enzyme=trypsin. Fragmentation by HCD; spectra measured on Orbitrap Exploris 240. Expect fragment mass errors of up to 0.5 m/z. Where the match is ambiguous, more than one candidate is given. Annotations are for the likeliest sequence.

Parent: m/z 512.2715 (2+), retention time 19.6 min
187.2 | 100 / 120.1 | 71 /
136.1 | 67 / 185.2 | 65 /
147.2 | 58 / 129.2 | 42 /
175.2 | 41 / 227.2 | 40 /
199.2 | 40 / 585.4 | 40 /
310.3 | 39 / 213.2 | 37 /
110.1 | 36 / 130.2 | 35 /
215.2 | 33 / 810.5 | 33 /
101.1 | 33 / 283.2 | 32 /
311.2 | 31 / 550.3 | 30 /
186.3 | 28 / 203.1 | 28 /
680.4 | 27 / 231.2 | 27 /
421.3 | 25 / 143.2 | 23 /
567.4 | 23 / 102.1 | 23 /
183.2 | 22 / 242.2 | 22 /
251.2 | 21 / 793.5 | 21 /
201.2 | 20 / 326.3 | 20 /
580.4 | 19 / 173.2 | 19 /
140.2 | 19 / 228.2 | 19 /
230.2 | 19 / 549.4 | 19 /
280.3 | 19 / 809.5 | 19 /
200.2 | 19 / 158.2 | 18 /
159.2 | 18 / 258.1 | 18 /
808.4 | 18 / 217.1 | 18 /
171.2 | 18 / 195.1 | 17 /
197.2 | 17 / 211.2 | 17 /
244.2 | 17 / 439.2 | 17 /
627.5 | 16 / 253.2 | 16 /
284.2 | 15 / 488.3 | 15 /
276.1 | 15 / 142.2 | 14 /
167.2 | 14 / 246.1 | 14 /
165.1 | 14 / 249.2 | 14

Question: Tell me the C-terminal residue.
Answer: The residue is lysine (K).

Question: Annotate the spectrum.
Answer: {"Y immonium": 136.1, "y1": 147.2, "y1-H2O": 129.2, "b5": 585.4, "y2": 310.3, "b2-H2O": 213.2, "y4-NH3": 550.3, "a2": 203.1, "y5": 680.4, "b2": 231.2, "y3-H2O": 421.3, "y4": 567.4, "y6": 793.5, "b3-H2O": 326.3, "y4-H2O": 549.4, "y3": 439.2}

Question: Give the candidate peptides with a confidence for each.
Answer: ETLLQEYK
How sure: confident, 99%
Other possibilities: none close